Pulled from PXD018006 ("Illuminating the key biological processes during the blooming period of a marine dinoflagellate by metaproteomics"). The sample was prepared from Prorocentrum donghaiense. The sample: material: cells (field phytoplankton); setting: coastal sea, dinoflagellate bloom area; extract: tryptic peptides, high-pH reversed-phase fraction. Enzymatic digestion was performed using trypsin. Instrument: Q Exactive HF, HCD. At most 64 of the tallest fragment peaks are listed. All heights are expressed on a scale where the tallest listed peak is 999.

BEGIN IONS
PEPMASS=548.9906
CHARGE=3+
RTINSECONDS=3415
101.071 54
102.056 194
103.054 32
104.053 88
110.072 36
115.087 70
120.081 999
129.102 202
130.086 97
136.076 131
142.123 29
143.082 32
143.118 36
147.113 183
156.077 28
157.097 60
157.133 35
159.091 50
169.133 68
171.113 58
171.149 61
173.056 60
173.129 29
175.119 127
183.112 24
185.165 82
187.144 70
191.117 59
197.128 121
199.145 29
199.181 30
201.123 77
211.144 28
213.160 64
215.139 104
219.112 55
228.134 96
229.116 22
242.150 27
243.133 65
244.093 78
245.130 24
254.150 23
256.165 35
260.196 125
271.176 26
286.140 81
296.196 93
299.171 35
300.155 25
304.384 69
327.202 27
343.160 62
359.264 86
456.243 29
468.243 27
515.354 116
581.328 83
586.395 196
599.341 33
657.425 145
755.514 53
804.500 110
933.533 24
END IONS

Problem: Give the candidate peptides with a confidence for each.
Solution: LTVVGEIEFAAGVVLK
Probability: 99%

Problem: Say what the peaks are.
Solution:
| m/z | ion |
|---|---|
| 147.113 | y1 |
| 260.196 | y2 |
| 359.264 | y3 |
| 515.354 | y5 |
| 586.395 | y6 |
| 657.425 | y7 |
| 804.500 | y8 |
| 933.533 | y9 |
| 215.139 | b2 |
| 599.341 | b6 |
| 129.102 | y1-H2O |
| 130.086 | y1-NH3 |
| 197.128 | b2-H2O |
| 296.196 | b3-H2O |
| 581.328 | b6-H2O |
| 187.144 | a2 |
| 115.087 | internal AA-CO |
| 143.082 | internal AA |
| 157.097 | internal VG |
| 171.149 | internal VV-CO |
| 173.129 | internal TV-CO |
| 183.112 | internal TV-H2O |
| 185.165 | internal VL-CO |
| 191.117 | internal FA-CO |
| 199.145 | internal VV |
| 201.123 | internal TV |
| 213.160 | internal VL |
| 219.112 | internal FA |
| 228.134 | internal AGV |
| 243.133 | internal EI |
| 256.165 | internal VVG |
| 286.140 | internal VGE |
| 299.171 | internal AAGV |
| 300.155 | internal GEI |
| 327.202 | internal AGVV |
| 102.056 | imm(E) |
| 120.081 | imm(F) |

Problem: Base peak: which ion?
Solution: The peak at m/z 120.081 is assigned to imm(F), which represents the immonium ion of phenylalanine.

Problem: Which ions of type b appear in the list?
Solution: b2 and b6.

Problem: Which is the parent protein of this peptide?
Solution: UTP--glucose-1-phosphate uridylyltransferase (PCOR1329_LOCUS81, A0ABN9P6H1, Prorocentrum cordatum), residues 183 to 198.